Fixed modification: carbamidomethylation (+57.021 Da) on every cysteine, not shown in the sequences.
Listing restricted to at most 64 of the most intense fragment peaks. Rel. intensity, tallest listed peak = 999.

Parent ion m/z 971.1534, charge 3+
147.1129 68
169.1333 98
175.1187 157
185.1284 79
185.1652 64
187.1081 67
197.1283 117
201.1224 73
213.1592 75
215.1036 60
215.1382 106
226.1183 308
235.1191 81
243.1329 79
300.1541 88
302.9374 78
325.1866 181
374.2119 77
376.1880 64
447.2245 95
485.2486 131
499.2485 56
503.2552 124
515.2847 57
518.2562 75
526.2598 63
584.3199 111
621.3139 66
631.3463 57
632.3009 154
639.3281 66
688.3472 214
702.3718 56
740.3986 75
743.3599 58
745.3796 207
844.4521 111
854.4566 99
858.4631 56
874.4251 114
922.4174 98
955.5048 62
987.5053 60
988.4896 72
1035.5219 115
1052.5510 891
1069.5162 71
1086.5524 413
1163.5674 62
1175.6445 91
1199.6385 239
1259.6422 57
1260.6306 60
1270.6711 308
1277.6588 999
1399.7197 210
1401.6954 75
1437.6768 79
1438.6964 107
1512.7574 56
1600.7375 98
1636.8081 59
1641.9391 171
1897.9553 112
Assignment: FDIALAAGDIPVQYCPQPTNGVVYFR (confidence 99%)
Modifications: only the fixed ones | Formula: C134H199N33O38S | Theoretical neutral mass: 2910.4375 Da | Matched intensity: 52% | Bond coverage: 16 of 25 | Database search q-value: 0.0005 | Observed mass: 2910.438 Da
Matched peaks: 169.1333 (int. PV-CO), 175.1187 (y1), 185.1284 (int. IA), 197.1283 (int. PV), 226.1183 (int. PQ), 243.1329 (y3++), 300.1541 (int. DIA), 325.1866 (int. PVQ), 376.1880 (b3), 447.2245 (b4), 485.2486 (y3), 584.3199 (y4), 631.3463 (b6), 639.3281 (y11++), 702.3718 (b7), 740.3986 (y6), 854.4566 (y7), 874.4251 (b9), 955.5048 (y8), 987.5053 (b10), 1035.5219 (y9-NH3), 1052.5510 (y9), 1163.5674 (y10-NH3), 1259.6422 (y11-H2O), 1260.6306 (y11-NH3), 1277.6588 (y11), 1437.6768 (y12), 1600.7375 (y13)

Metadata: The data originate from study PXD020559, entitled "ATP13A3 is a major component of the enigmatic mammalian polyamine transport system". The sample analysed here came from Cricetulus griseus. Sample details: strain: CHO cells; material: cells; extract: membrane fraction. Peptides were generated by digestion with trypsin. Mass spectrometer: Q Exactive HF. Fragment peaks have been charge-reduced to 1+ wherever their charge could be determined.